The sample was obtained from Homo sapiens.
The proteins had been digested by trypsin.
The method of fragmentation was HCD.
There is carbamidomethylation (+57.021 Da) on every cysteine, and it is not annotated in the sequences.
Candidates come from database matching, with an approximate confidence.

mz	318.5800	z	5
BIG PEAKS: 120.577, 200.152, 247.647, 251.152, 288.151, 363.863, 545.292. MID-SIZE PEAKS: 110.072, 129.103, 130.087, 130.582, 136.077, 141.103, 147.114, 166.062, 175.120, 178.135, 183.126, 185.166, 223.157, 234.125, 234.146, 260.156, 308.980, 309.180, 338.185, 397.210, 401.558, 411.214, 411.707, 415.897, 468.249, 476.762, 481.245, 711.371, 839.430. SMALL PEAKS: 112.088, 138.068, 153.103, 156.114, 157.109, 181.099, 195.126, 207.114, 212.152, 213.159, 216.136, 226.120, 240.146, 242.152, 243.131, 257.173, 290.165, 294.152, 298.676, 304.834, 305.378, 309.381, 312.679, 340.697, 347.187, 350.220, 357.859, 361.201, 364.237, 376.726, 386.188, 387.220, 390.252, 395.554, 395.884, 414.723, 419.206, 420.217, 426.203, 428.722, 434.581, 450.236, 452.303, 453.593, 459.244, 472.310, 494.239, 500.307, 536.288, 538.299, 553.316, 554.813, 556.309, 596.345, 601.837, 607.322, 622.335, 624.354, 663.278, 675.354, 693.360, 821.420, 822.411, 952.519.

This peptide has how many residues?
Its length is 13 residues.

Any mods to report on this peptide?
No modification to report.

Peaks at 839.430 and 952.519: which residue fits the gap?
The residue mass of leucine or isoleucine (L/I) is 113.084, which matches the gap of 113.089.

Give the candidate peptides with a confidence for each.
RMVLHIQDKAYSK, 99%

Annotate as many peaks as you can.
y1 (147.11); y2 (234.15); y3 (397.21); y4 (468.25); y5 (596.35); y5^2 (298.68); y6 (711.37); y7 (839.43); y7^2 (420.22); y8 (952.52); y8^2 (476.76); y9^2 (545.29); y9^3 (363.86); y10^2 (601.84); y10^3 (401.56); y11^3 (434.58); b2 (288.15); b3 (387.22); b4 (500.31); y1-H2O (129.10); y1-NH3 (130.09); y2-H2O (216.14); y4-H2O (450.24); y5-NH3^2 (290.17); y6-H2O (693.36); y6-H2O^2 (347.19); y7-H2O (821.42); y7-NH3 (822.41); y7-H2O^2 (411.21); y7-NH3^2 (411.71); y9-H2O^2 (536.29); a2 (260.16); a4 (472.31); int VL-CO (185.17); int VL (213.16); int LH-CO (223.16); int IQ (242.15); int LH (251.15); int VLH (350.22); int LHI (364.24); int HIQD (494.24); imm H (110.07); imm R-NH3 (112.09); imm Y (136.08)